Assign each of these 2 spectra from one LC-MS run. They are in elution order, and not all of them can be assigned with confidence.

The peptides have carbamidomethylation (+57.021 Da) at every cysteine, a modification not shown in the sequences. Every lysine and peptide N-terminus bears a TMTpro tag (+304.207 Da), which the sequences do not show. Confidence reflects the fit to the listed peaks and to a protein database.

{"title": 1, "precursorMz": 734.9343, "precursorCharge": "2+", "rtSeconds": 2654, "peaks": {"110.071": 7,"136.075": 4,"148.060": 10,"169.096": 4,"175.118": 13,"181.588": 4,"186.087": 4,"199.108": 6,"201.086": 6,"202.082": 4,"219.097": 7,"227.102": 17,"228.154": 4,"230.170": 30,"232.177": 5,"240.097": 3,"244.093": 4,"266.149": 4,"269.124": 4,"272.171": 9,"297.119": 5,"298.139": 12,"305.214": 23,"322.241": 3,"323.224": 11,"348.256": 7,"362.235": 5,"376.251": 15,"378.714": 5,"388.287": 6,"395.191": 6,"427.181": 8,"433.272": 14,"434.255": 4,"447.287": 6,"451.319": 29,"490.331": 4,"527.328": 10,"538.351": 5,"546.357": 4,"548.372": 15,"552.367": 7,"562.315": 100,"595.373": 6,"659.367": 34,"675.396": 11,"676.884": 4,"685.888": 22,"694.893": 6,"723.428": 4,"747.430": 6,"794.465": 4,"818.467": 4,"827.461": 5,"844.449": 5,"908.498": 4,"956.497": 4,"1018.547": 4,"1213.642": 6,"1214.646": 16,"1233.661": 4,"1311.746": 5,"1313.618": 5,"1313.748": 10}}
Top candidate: QIEAQGSK
How sure: fairly high
Alternatives: none close
Formula: C51[13C]14H111N13[15N]4O20 | Precursor mass error: -0.1 ppm | Protein's organism: Mus musculus | Measured neutral mass: 1467.854 Da | Order not shown by the fragments: none
Assignments: 451.319 (y1+), 305.214 (tag ion), 433.272 (b1+), 675.396 (b3+), 595.373 (y3+), 538.351 (y2+), 1018.547 (b7+), 723.428 (y4+), 546.357 (b2+), 794.465 (y5+)

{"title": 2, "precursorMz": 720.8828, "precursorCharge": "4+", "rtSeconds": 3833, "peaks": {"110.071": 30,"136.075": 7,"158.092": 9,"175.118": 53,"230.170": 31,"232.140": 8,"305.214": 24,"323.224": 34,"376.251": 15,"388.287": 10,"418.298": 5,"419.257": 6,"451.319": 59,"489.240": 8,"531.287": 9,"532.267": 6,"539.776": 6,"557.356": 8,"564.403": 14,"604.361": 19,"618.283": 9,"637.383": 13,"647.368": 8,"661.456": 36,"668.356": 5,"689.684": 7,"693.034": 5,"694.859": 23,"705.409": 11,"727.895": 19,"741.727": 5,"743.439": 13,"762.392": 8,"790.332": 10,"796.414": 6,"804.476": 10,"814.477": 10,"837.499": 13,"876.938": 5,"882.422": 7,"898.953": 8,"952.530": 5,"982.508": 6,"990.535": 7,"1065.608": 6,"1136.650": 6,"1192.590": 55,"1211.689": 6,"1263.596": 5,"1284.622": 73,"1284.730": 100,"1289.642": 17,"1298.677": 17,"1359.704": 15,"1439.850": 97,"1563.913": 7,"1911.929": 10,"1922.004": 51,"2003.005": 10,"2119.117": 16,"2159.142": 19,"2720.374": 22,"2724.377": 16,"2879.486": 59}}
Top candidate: unidentified
Measured neutral mass: 2879.502 Da

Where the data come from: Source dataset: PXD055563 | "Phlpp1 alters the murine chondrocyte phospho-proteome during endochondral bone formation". The analysed material came from Mus musculus. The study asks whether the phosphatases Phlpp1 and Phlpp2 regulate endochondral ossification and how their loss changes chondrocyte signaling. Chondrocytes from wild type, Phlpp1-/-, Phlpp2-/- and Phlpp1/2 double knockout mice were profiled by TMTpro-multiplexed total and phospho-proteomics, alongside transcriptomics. Sample details: material: chondrocytes; extract: total protein (unenriched); fraction: 02. Enzymatic digestion was performed using trypsin. Measurements were performed with Orbitrap Fusion Lumos as the instrument.